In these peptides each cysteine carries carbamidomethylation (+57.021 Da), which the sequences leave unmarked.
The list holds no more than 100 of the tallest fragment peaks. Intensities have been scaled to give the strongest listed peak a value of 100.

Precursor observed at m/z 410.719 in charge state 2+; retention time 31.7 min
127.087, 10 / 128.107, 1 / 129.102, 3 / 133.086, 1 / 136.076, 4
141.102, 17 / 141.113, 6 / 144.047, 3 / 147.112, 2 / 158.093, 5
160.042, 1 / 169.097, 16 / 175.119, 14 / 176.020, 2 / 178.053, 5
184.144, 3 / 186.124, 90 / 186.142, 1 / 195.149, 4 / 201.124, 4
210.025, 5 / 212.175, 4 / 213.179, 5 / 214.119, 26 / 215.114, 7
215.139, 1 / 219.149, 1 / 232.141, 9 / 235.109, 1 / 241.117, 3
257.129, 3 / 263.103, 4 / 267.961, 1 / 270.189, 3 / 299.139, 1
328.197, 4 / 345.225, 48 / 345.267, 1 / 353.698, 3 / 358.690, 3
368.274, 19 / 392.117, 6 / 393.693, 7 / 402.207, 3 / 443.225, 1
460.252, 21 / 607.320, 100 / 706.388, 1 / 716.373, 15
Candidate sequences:
  NVFDIGR, very strong, 99%
Elemental formula: C36H57N11O11
Intensity explained: 68%
Backbone bonds with an ion: 6 of 6
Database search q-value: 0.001
Precursor neutral mass: 819.423 Da
Annotation:
ion	m/z
y(1)-NH3	158.09
y(1)	175.12
a(2)	186.12
b(2)	214.12
y(2)-NH3	215.11
y(2)	232.14
FD-CO internal	235.11
FD internal	263.10
y(3)-NH3	328.20
y(3)	345.23
y(6)(2+)	353.70
prec-NH3(2+)	402.21
y(4)-NH3	443.23
y(4)	460.25
y(5)	607.32
y(6)	706.39

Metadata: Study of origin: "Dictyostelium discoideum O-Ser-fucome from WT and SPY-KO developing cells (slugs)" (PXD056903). The sample under study is from Dictyostelium discoideum. O-fucosylated proteins of Dictyostelium discoideum slugs were captured by immunoprecipitation with anti-O-Ser-fucose antibodies. Wild-type AX3 was compared with a spy knockout lacking the O-fucosyltransferase, using three biological replicates with three technical replicates each. Experimental condition: strain: AX3; genotype: wild type; treatment: immunoprecipitation with anti-O-Ser-fucose antibody; extract: anti-FOS immunoprecipitate. The peptides come from proteins digested with trypsin. Which instrument and fragmentation? Q Exactive Plus and HCD.